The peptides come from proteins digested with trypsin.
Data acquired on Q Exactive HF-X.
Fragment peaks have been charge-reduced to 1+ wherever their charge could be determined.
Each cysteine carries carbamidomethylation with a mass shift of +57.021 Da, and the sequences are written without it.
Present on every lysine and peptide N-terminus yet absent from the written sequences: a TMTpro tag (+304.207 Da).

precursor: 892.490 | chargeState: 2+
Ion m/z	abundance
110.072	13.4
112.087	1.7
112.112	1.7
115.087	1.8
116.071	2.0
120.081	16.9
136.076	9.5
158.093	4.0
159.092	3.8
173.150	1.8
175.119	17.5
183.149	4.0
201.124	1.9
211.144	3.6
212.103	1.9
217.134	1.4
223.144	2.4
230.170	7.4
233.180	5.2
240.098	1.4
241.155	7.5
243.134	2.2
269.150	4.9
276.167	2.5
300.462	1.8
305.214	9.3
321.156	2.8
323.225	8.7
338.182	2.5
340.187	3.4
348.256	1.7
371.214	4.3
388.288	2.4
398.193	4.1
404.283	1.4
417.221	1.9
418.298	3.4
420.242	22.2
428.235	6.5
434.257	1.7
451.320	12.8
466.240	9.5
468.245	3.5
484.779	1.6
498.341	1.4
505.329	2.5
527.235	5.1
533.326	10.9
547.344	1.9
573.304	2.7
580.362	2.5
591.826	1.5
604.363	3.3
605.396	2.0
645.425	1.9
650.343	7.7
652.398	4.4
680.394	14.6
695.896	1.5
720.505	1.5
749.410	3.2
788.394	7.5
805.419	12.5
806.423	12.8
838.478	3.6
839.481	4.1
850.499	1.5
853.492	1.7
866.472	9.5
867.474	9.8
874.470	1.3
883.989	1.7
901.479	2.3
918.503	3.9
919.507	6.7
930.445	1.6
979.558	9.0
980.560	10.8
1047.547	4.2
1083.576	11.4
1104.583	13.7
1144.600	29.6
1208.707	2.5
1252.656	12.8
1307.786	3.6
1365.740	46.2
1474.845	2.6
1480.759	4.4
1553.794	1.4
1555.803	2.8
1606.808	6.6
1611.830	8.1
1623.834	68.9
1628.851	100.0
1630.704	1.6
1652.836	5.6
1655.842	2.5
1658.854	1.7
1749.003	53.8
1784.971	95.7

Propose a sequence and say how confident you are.
1) DLFWLPIEQYR (confident, 99%)

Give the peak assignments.
112.087 R-NH3 immonium | 120.081 F immonium | 136.076 Y immonium | 158.093 y1-NH3+ | 159.092 W immonium | 175.119 y1+ | 305.214 cleaved tag | 321.156 y2-NH3+ | 338.182 y2+ | 340.187 PIE internal | 420.242 b1+ | 466.240 y3+ | 468.245 PIEQ internal | 505.329 a2+ | 533.326 b2+ | 652.398 a3+ | 680.394 b3+ | 788.394 y6-NH3+ | 805.419 y6+ | 806.423 y6+ iso1 | 838.478 a4+ | 866.472 b4+ | 867.474 b4+ iso1 | 901.479 y7-NH3+ | 918.503 y7+ | 979.558 b5+ | 980.560 b5+ iso1 | 1104.583 y8+

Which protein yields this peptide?
Autophagy-related protein 2 homolog A (LOC103059711, A0A9F2WH96), residues 502 to 512.

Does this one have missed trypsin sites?
Missed sites: 0.